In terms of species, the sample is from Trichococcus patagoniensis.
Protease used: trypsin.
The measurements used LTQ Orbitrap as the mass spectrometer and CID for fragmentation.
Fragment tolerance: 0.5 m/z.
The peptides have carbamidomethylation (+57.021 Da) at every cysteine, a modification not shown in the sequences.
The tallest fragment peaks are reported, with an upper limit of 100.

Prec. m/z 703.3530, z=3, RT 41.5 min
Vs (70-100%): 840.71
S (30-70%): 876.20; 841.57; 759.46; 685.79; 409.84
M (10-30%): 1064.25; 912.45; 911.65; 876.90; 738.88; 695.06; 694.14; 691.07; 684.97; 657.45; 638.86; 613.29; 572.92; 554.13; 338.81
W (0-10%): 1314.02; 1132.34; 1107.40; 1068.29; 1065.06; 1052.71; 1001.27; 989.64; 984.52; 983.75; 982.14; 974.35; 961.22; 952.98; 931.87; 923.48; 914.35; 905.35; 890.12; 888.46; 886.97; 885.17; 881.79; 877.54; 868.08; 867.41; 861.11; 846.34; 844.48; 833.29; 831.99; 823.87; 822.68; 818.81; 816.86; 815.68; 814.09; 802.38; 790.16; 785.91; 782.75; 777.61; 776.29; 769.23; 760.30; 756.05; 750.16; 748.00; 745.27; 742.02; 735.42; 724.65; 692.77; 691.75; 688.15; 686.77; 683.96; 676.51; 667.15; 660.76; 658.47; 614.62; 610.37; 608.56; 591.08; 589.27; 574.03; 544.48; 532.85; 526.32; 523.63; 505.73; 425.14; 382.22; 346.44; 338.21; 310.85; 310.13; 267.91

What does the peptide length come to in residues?
Residue count: 19.

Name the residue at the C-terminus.
R = arginine.

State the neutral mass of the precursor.
From (m/z − 1.00728) × 3 we get 2107.037 Da.

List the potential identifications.
EGVAAYLQGLSDKYSTYSR (0.99)

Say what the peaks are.
425.14	y3
526.32	y4
554.13	y9(2+)
613.29	y5
638.86	y11(2+)
694.14	y12-H2O(2+) or y12-NH3(2+)
759.46	y13(2+)
776.29	y6
840.71	y14(2+)
876.20	y15(2+)
912.45	y16(2+)

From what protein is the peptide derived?
Putative peptidoglycan binding protein (C8U37_11755, A0A2T5IF40), residues 252 to 270.

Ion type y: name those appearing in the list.
y3, y4, y5, y6, y9, y11, y13, y14, y15 and y16.

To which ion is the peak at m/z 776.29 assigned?
The peak at m/z 776.29 belongs to y6, i.e. the last 6 residues (YSTYSR), charge 1+.